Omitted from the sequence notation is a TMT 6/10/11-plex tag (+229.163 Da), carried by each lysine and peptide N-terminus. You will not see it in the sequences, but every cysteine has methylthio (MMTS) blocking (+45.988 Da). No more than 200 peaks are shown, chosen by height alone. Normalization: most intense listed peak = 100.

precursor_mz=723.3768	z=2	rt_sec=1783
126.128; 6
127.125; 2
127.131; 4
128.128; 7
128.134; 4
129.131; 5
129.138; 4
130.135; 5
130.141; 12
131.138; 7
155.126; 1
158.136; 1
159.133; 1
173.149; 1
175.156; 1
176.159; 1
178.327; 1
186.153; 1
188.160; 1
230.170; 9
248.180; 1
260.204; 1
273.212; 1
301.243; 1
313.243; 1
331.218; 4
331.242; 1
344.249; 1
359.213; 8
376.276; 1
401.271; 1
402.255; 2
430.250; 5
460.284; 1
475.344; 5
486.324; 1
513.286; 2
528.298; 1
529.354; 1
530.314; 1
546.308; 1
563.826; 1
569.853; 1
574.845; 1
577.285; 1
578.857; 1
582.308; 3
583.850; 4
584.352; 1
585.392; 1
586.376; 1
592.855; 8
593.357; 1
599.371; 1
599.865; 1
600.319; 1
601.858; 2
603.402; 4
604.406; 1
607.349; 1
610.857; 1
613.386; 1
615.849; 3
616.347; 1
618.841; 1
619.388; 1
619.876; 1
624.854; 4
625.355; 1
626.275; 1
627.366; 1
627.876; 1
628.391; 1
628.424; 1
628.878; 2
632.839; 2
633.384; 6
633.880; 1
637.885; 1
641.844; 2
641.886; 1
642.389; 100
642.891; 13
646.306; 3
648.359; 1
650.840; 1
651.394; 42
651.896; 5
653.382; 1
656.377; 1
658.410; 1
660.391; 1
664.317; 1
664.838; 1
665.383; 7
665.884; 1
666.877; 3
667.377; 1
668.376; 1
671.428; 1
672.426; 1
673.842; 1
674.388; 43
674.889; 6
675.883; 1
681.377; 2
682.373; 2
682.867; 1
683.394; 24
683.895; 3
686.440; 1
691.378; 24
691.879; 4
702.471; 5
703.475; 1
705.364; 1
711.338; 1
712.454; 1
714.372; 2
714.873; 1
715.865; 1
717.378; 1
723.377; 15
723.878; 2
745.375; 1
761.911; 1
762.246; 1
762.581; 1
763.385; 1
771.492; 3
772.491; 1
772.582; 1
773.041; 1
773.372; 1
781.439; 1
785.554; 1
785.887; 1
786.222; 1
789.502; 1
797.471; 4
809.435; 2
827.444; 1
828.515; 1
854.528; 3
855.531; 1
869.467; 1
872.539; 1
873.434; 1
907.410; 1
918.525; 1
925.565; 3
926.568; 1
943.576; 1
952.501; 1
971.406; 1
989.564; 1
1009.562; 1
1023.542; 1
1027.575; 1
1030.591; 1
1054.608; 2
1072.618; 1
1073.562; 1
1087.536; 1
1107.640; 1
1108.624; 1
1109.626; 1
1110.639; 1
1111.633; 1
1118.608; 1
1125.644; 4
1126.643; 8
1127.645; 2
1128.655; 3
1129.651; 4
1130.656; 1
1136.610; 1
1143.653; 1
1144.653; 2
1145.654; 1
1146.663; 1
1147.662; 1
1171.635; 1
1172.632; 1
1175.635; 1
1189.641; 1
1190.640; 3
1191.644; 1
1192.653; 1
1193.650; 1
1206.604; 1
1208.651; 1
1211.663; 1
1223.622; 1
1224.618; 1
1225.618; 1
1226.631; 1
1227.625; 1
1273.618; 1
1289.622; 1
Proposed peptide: EAM[Oxidation]S[Phospho]VQKV
Confidence: 0.99
Lower-ranked matches: none in contention
Elemental formula: C53[13C]8H107N12[15N]2O21PS
Calculated mass: 1444.7403 Da
Cleavages seen: 7 of 7
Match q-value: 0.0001
Protein: NADP-dependent malic enzyme, mitochondrial (Me3, Q8BMF3)
Location: 597-604
Residues whose order the peaks leave open: none
Peak labels:
126.128 → reporter
127.125 → reporter
127.131 → reporter
128.128 → reporter
128.134 → reporter
129.131 → reporter
129.138 → reporter
130.135 → reporter
130.141 → reporter
131.138 → reporter
230.170 → tag ion
331.218 → a1
359.213 → b1
402.255 → a2
430.250 → b2
475.344 → y2
513.286 → b3-CH4SO
577.285 → b3
585.392 → y3-H2O
586.376 → y3-NH3
603.402 → y3
604.406 → y3 M+1
615.849 → b7-H3PO4++
616.347 → b7-H3PO4++ M+1
646.306 → b4-H3PO4
664.838 → b7++
674.388 → parent-H3PO4++
674.889 → parent-H3PO4++ M+1
691.378 → parent-CH4SO++
691.879 → parent-CH4SO++ M+1
702.471 → y4
703.475 → y4 M+1
714.372 → parent-H2O++
714.873 → parent-H2O++ M+1
723.377 → parent++
723.878 → parent++ M+1
745.375 → b5-H3PO4
771.492 → y5-H3PO4
772.491 → y5-H3PO4 M+1
869.467 → y5
873.434 → b6-H3PO4
907.410 → b6-CH4SO
918.525 → y6-H3PO4
952.501 → y6-CH4SO
971.406 → b6
989.564 → y7-H3PO4
1023.542 → y7-CH4SO
1087.536 → y7

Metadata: Biological source: Mus musculus. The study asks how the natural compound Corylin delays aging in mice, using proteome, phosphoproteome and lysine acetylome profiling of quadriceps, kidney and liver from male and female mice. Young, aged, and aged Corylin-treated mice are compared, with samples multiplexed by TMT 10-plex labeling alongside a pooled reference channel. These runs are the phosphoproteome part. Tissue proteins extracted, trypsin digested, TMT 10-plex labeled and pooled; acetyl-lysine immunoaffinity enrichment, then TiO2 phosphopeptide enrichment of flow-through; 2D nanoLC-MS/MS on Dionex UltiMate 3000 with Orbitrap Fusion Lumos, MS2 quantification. Conditions of this sample: strain: C57BL/6J; material: quadriceps muscle; extract: TiO2 phosphopeptide enrichment (acetyl-lysine flow-through); sex: male; mixed groups: young, aged, aged + Corylin, pooled reference. Digestion of the proteins employed trypsin. Acquired on Orbitrap Fusion Lumos.